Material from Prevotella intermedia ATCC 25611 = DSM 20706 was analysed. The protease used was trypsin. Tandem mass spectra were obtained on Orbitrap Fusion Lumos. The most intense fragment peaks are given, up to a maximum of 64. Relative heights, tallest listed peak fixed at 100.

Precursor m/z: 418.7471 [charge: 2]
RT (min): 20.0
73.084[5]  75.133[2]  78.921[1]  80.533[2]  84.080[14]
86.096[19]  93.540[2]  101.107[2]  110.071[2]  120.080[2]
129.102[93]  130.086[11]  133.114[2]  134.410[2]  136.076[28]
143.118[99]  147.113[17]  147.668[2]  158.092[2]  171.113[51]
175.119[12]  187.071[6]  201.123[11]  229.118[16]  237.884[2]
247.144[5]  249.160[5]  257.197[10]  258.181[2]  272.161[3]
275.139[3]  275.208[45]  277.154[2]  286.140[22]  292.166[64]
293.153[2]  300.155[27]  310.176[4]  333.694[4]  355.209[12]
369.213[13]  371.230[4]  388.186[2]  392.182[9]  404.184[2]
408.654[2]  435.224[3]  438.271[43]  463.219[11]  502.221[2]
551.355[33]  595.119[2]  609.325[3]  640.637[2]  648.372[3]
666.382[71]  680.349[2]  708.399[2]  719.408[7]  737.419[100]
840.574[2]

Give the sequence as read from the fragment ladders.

The precursor sits at m/z 418.7471 with charge 2+, so the neutral mass is 835.480 Da.

Series: y; read from: C-terminus; start: water plus a proton (19.018):
y1 147.113: +128.095 = K
y2 275.208: +128.095 = K
y3 438.271: +163.063 = Y
y4 551.355: +113.084 = L/I
y5 666.382: +115.027 = D
y6 737.419: +71.037 = A
Whole peptide (MH+) minus the last y ion: 99.07 = V

Start at 1.007 (a proton) and follow the b series from the N-terminus:
b2 171.113: +170.106 = a gap that could be A + V, or G + L/I
b3 286.140: +115.027 = D

The match is the peptide VADIYKK. Its calculated mass is 835.480 Da. The steps do not tell L from I, so the letters chosen there are not shown by the ladders.

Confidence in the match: 99%
Fragment ions: 84.080 immonium K-NH3 | 86.096 immonium L/I | 101.107 immonium K | 129.102 y1-H2O+ | 130.086 y1-NH3+ | 136.076 immonium Y | 143.118 a2+ | 147.113 y1+ | 171.113 b2+ | 187.071 internal AD | 201.123 internal DI-CO | 229.118 internal DI | 249.160 internal IY-CO | 257.197 y2-H2O+ | 258.181 y2-NH3+ | 275.208 y2+ | 277.154 internal IY | 286.140 b3+ | 292.166 internal YK | 300.155 internal ADI | 333.694 y5++ | 369.213 y6++ | 392.182 internal DIY | 438.271 y3+ | 463.219 internal ADIY | 551.355 y4+ | 648.372 y5-H2O+ | 666.382 y5+ | 719.408 y6-H2O+ | 737.419 y6+